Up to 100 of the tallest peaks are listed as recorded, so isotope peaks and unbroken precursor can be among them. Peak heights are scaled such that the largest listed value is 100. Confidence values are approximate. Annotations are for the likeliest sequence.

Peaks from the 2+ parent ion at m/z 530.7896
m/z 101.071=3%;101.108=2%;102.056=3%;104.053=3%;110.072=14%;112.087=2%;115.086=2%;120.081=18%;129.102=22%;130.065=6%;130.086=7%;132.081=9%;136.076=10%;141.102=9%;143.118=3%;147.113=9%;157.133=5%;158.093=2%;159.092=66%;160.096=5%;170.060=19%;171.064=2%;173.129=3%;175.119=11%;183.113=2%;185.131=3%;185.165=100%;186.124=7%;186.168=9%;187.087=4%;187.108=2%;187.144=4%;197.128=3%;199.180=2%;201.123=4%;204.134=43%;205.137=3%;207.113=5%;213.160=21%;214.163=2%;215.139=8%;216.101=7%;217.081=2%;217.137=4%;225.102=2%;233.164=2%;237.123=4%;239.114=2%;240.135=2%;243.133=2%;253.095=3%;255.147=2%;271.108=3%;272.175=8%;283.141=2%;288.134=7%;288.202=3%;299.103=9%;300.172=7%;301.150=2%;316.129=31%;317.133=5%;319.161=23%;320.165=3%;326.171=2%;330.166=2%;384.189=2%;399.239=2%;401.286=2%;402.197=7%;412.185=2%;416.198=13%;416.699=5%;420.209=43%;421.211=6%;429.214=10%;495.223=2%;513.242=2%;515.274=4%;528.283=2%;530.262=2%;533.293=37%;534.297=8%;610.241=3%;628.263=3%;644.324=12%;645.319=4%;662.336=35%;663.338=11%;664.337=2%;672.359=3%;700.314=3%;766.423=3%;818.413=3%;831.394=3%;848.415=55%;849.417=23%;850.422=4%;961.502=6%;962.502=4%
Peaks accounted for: 185.165 (a2), 159.092 (imm. W), 848.415 (y7), 420.209 (y4), 204.134 (y2), 533.293 (y5), 662.336 (y6), 316.129 (internal WE), 849.417 (y7 isotope), 319.161 (y3), 129.102 (y1-H2O), 213.160 (b2), 416.198 (y7-NH3 2+), 644.324 (y6-H2O), 663.338 (y6 isotope), 429.214 (internal LWE), 186.168 (a2 isotope), 147.113 (y1), 534.297 (y5 isotope), 272.175 (internal LW-CO), 215.139 (internal IT), 300.172 (internal LW), 186.124 (y2-H2O), 402.197 (y4-H2O), 288.134 (internal WE-CO), 130.086 (y1-NH3), 421.211 (y4 isotope), 961.502 (y8), 160.096 (imm. W isotope), 416.699 (y7-NH3 2+ isotope), 317.133 (internal WE isotope), 962.502 (y8 isotope), 187.144 (internal IT-CO), 850.422 (y7 2nd isotope), 205.137 (y2 isotope), 197.128 (internal IT-H2O), 831.394 (y7-NH3), 320.165 (y3 isotope), 102.056 (imm. E), 243.133 (internal EI), 187.108 (y2-NH3), 217.081 (internal TD), 301.150 (y3-H2O), 101.108 (imm. K), 530.262 (internal WEIT), 399.239 (b3), 330.166 (internal ITD), 214.163 (b2 isotope), 664.337 (y6 2nd isotope), 528.283 (b4)
Interpretation: VLWEITDGK
Confidence in the match: confident
Modifications: none; Calculated monoisotopic mass: 1059.5601 Da; Error: +4.3 ppm; Bond coverage: 8 of 8; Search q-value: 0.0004

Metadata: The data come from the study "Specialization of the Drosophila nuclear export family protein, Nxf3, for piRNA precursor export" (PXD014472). The biological source of the sample is Drosophila melanogaster. The sample: strain: w1118; material: ovary; genotype: wild type (control); time: 3-5 days old; treatment: Nxf3 immunoprecipitation; extract: anti-Nxf3 immunoprecipitate, on-bead trypsin digest. For digestion, trypsin was used. The instrument in this experiment was Q Exactive HF; ions were fragmented by HCD.